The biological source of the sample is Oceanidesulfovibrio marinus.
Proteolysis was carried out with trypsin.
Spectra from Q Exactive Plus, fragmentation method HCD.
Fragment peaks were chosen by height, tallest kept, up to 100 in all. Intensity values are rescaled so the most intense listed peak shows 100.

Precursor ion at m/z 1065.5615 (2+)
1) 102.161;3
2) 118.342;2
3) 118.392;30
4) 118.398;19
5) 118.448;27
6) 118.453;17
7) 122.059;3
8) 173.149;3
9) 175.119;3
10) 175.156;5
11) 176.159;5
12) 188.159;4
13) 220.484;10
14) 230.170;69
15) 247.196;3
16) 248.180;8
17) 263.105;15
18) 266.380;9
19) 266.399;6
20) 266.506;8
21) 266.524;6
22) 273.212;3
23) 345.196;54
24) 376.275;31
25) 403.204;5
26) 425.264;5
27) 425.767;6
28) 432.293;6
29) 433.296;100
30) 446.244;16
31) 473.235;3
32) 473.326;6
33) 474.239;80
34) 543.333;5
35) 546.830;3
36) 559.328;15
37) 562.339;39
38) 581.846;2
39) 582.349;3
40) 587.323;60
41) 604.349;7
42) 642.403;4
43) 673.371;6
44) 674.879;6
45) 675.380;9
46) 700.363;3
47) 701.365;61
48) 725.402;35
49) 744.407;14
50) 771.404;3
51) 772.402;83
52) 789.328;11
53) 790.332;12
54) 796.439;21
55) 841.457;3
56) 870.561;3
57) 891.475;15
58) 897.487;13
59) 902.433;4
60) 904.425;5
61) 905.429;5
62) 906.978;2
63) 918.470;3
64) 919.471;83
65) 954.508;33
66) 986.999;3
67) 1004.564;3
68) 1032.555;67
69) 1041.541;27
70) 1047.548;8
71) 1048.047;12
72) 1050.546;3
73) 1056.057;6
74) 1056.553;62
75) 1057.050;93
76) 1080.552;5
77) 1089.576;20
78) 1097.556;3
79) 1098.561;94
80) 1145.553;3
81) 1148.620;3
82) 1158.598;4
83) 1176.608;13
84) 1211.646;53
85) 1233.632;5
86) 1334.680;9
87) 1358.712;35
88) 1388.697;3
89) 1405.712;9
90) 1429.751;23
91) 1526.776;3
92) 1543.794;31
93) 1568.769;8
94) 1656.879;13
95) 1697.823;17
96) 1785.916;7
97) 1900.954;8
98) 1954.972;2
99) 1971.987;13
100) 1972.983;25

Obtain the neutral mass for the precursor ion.
Neutral mass = 2 × (m/z − 1.00728) = 2129.108 Da.

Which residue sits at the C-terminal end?
K (lysine).

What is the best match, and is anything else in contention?
(+229.16)-DEINAFLGSGTAYEGK(+229.16), probability 0.99

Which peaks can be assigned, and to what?
- 230.170: whole tag
- 345.196: b1
- 376.275: y1
- 433.296: y2
- 446.244: a2
- 474.239: b2
- 559.328: a3
- 562.339: y3
- 587.323: b3
- 673.371: a4
- 701.365: b4
- 725.402: y4
- 744.407: a5
- 772.402: b5
- 796.439: y5
- 891.475: a6
- 897.487: y6
- 919.471: b6
- 954.508: y7
- 1004.564: a7
- 1032.555: b7
- 1041.541: y8
- 1056.553: precursor-H2O++
- 1057.050: precursor-NH3++
- 1080.552: y9-H2O
- 1089.576: b8
- 1098.561: y9
- 1148.620: a9
- 1158.598: b9-H2O
- 1176.608: b9
- 1211.646: y10
- 1233.632: b10
- 1334.680: b11
- 1358.712: y11
- 1388.697: b12-NH3
- 1405.712: b12
- 1429.751: y12
- 1526.776: y13-NH3
- 1543.794: y13
- 1568.769: b13
- 1656.879: y14
- 1697.823: b14
- 1785.916: y15

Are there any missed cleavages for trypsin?
None.

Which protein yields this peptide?
Polymer-forming cytoskeletal protein (DQK91_04625, A0A6P1ZJQ1), residues 4 to 19.

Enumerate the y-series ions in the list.
y1, y2, y3, y4, y5, y6, y7, y8, y9, y10, y11, y12, y13, y14 and y15.

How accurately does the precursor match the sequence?
The calculated value is m/z 1065.5596, and the resulting error is +1.8 ppm.